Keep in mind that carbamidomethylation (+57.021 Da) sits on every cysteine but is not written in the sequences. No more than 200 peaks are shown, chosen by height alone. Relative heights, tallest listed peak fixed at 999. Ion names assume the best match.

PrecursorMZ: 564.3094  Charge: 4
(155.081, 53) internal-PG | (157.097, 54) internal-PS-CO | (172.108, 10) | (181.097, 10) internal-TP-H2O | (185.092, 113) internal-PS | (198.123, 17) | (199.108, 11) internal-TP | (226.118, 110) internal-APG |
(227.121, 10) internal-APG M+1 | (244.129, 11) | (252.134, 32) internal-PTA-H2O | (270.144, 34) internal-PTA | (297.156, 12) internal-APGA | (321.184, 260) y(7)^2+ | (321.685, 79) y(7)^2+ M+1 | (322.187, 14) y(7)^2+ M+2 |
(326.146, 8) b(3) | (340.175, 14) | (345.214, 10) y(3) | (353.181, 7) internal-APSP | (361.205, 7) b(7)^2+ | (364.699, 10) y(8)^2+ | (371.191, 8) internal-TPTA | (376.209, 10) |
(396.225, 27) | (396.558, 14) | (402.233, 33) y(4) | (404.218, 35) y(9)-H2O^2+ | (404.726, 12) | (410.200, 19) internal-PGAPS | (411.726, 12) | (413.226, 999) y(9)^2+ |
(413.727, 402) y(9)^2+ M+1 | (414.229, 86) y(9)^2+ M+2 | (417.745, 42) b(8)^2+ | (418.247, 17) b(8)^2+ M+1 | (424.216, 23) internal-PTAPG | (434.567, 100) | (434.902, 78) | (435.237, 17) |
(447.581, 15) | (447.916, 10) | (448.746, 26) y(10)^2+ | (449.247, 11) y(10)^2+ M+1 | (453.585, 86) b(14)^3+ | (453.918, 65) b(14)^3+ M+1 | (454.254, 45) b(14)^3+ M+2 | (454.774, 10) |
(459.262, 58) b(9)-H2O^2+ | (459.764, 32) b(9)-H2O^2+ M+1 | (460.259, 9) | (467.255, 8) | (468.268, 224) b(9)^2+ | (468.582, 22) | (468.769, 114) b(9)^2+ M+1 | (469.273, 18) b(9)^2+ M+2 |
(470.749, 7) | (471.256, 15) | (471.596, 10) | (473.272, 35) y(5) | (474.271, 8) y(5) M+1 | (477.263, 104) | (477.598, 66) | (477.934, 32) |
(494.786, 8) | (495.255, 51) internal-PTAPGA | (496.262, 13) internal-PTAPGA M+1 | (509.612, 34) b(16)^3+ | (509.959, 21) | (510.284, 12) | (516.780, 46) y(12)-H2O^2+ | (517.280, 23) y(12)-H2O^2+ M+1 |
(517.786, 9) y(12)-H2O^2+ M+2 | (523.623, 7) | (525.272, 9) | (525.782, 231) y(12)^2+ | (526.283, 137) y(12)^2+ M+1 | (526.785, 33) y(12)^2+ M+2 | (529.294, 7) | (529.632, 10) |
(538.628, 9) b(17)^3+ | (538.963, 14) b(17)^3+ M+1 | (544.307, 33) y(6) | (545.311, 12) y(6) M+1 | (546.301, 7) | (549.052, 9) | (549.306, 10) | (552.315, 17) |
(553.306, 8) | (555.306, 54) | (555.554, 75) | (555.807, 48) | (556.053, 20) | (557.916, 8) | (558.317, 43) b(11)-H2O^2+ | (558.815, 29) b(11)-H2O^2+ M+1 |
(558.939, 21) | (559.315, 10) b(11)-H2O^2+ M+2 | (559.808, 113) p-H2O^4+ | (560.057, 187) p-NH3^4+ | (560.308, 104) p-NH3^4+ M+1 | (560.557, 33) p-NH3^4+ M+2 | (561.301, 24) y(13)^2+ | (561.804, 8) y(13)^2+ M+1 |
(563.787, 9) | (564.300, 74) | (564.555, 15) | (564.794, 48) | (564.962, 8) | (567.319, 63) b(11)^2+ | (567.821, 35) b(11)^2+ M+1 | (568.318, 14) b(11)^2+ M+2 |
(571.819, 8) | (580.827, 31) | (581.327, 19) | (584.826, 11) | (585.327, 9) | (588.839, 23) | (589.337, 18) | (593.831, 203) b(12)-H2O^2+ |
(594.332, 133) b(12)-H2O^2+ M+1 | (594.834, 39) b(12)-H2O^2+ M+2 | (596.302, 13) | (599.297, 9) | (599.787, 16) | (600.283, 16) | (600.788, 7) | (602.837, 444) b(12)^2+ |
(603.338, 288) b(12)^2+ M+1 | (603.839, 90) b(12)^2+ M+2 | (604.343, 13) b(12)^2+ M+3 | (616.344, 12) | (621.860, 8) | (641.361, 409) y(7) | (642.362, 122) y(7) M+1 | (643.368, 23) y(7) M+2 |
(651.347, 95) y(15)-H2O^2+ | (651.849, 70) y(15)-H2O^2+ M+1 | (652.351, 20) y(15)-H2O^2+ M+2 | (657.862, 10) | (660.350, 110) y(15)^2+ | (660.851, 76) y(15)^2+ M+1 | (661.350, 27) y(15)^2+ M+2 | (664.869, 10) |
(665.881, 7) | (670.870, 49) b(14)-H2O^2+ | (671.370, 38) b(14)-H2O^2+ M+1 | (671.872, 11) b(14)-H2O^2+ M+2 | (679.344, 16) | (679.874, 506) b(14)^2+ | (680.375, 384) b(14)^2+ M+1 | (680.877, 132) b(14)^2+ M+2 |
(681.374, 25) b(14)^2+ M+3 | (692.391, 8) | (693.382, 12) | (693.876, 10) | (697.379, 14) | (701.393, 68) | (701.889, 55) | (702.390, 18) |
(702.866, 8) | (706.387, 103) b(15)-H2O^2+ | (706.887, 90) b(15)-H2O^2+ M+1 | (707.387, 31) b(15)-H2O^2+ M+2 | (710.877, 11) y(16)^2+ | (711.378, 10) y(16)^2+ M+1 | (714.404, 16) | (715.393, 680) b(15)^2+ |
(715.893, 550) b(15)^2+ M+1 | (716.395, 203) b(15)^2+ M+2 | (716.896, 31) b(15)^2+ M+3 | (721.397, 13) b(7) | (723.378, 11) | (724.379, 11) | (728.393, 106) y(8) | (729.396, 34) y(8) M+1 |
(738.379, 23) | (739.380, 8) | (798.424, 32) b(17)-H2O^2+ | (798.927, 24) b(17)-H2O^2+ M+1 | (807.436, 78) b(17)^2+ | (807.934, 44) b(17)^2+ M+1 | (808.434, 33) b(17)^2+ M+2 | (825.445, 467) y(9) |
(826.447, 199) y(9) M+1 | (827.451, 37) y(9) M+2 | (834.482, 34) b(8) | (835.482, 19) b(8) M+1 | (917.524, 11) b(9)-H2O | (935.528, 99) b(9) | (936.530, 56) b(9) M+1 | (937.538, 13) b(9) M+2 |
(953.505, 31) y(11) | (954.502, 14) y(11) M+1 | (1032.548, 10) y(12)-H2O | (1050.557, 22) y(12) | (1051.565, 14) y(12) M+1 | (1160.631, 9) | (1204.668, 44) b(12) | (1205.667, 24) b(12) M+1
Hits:
- STHKPVALTPTAPGAPSPAAGPTK - 0.99
PTMs: none
Molecular formula: C100H164N28O31
Precursor error: -1.4 ppm
Explained intensity: 87%
Backbone bonds with an ion: 15 of 23

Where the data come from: Fragmentation used: HCD. No biological sample was used; the peptides were synthesised.